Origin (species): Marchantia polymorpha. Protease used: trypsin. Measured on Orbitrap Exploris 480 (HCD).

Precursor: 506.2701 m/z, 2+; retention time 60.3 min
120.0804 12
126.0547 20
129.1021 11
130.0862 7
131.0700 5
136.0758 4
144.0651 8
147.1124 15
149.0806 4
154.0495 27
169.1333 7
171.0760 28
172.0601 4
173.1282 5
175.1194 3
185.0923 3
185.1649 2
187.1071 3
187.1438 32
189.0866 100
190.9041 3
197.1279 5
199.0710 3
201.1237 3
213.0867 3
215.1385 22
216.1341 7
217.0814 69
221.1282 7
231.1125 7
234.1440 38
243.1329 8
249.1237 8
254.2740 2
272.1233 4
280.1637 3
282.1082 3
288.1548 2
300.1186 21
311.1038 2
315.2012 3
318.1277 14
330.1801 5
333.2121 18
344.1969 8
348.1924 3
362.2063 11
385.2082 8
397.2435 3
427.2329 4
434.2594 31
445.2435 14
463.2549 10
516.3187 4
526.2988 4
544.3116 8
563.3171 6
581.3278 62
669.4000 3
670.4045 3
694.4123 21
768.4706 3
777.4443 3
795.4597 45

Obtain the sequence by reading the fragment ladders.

Precursor m/z 506.2701 at 2+ works out to 1010.526 Da neutral mass.

y series from the C-terminal end, starting value H2O + H+ (19.018):
y1 147.1124: +128.0946 = K
y2 234.1440: +87.0316 = S
y3 333.2121: +99.0681 = V
y4 434.2594: +101.0473 = T
y5 581.3278: +147.0684 = F
y6 694.4123: +113.0845 = L/I
y7 795.4597: +101.0474 = T
From the final y ion to the full peptide (MH+): 216.07 = maybe D + T, or E + S; order not shown

Take a proton (1.007) as the start and read the b series from the N-terminus:
b2 217.0814: +216.0741 = maybe D + T, or E + S; order not shown
b3 318.1277: +101.0463 = T

Putting the steps together: {216.0741}TLFTVSK. This is not a full sequence. Leu and Ile weigh the same, so both are written L.

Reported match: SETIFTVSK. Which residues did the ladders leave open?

216.0741 = SE (calculated 216.075)
Whole peptide: calculated 1010.528 Da, measured 1010.526.

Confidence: 99%
Peak annotations:
- 147.1124: y1
- 234.1440: y2
- 333.2121: y3
- 434.2594: y4
- 581.3278: y5
- 694.4123: y6
- 795.4597: y7
- 217.0814: b2
- 318.1277: b3
- 129.1021: y1-H2O
- 130.0862: y1-NH3
- 216.1341: y2-H2O
- 315.2012: y3-H2O
- 563.3171: y5-H2O
- 777.4443: y7-H2O
- 199.0710: b2-H2O
- 300.1186: b3-H2O
- 189.0866: a2
- 173.1282: internal-TV-CO
- 187.1071: internal-VS
- 187.1438: internal-TI-CO
- 197.1279: internal-TI-H2O
- 201.1237: internal-TV
- 215.1385: internal-TI
- 221.1282: internal-FT-CO
- 231.1125: internal-FT-H2O
- 249.1237: internal-FT
- 288.1548: internal-TVS
- 330.1801: internal-FTV-H2O
- 344.1969: internal-TIF-H2O
- 348.1924: internal-FTV
- 362.2063: internal-TIF
- 463.2549: internal-TIFT
- 120.0804: imm F